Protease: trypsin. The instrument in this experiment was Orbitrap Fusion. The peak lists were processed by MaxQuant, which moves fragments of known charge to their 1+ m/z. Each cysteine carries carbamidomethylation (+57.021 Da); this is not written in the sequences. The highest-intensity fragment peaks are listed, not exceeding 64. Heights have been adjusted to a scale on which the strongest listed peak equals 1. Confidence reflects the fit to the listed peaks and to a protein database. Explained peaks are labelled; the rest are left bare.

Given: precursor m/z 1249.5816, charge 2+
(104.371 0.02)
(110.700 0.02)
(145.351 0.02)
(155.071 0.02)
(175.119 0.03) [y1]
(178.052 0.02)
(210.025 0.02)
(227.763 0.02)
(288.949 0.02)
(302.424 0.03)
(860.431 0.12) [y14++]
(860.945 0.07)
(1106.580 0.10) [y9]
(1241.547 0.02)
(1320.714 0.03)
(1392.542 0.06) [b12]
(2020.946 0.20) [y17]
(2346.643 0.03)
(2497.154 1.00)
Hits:
#1 AYQDGEDQRDVDQLAYLTNQR, high
Calculated monoisotopic mass: 2497.1470 Da
Precursor mass error: +0.7 ppm
Intensity explained: 28%
Precursor neutral mass: 2497.149 Da